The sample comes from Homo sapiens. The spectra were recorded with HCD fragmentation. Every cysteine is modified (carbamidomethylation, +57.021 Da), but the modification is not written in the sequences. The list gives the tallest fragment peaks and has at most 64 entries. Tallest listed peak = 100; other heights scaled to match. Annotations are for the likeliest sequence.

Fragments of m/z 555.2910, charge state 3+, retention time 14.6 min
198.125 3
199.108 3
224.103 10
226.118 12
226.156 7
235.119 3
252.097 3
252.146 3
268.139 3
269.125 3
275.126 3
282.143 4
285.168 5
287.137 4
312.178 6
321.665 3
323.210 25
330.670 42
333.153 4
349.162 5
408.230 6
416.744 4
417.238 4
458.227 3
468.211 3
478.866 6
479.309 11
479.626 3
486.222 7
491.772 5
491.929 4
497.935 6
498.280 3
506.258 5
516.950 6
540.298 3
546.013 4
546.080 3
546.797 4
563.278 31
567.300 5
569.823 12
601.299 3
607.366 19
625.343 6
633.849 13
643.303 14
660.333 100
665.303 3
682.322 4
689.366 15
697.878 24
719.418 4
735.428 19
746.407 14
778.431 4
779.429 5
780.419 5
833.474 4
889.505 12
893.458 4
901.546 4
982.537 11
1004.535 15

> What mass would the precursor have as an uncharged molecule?
That works out to 1662.851 Da: (m/z − 1.00728) × 3.

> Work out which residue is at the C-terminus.
Arginine, written R.

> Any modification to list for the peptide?
No, nothing to report.

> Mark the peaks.
198.125 int(PQ-CO) | 226.118 int(PQ) | 226.156 int(PK) | 252.097 b3-H2O | 275.126 int(HH) | 282.143 y5++ | 285.168 int(QR) | 312.178 y2 | 323.210 int(PPK) | 330.670 y6++ | 333.153 b6-NH3++ | 349.162 int(PGGH) | 479.309 int(RPPK) | 486.222 int(PGGHH) | 491.772 y9++ | 506.258 y4 | 516.950 y14+++ | 563.278 y5 | 569.823 y10++ | 625.343 y11-NH3++ | 633.849 y11++ | 643.303 y6-NH3 | 660.333 y6 | 665.303 b6-NH3 | 682.322 b6 | 689.366 y12-NH3++ | 697.878 y12++ | 746.407 y13++ | 982.537 y9 | 1004.535 b9

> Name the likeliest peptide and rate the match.
DGPQQRPPKPGGHHR [high, 99%]